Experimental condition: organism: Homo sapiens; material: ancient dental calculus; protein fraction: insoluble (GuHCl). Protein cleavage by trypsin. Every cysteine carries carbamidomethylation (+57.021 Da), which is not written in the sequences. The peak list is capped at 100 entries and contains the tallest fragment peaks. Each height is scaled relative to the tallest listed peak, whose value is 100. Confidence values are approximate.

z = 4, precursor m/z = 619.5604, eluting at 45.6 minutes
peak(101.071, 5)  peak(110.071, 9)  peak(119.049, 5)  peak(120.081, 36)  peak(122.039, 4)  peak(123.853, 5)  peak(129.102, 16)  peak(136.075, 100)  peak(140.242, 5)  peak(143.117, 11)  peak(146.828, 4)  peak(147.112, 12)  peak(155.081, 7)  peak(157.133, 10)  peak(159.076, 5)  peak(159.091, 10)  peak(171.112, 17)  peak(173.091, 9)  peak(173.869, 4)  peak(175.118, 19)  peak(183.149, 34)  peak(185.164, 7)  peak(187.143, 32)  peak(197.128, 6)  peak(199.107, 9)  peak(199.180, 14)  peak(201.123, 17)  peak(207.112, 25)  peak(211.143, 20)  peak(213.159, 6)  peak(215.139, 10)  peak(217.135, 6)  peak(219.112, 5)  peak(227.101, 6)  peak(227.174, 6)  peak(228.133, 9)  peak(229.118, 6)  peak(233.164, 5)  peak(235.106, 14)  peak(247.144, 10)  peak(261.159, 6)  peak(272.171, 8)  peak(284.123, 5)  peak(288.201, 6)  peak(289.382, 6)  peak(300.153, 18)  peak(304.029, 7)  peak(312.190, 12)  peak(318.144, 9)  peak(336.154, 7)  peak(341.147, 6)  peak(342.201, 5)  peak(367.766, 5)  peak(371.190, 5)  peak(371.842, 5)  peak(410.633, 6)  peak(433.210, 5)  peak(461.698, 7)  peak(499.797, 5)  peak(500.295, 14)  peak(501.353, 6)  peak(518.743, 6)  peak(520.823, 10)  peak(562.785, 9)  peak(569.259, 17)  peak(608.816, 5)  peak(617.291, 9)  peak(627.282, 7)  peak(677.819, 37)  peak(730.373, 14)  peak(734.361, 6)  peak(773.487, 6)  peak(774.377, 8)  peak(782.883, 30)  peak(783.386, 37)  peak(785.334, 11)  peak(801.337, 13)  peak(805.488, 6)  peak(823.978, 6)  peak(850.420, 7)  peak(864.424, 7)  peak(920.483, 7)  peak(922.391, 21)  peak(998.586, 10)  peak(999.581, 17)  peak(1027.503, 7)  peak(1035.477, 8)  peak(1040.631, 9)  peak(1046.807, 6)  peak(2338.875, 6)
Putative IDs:
- AYTIADLYPITFALHTDHCPR (confidence 0.99)
Molecular formula: C113H167N29O32S
Calculated mass: 2474.2053 Da
Error: +2.9 ppm
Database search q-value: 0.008
Neutral mass: 2474.212 Da
Peptide ends: one end was not made by the enzyme
Peaks accounted for: 136.075 = imm. Y | 677.819 = y11(2+) | 783.386 = y13(2+) M+1 | 120.081 = imm. F | 782.883 = y13(2+) | 207.112 = a2 | 922.391 = y7 | 175.118 = y1 | 300.153 = int(IAD) | 569.259 = y4 | 235.106 = b2 | 730.373 = b7-H2O | 312.190 = int(PIT) | 785.334 = y6 | 318.144 = b3-H2O | 110.071 = imm. H | 617.291 = b6-H2O | 774.377 = y13-NH3(2+) | 272.171 = y2 | 1035.477 = y8 | 336.154 = b3 | 461.698 = y7(2+) | 864.424 = y14(2+) | 734.361 = y12(2+)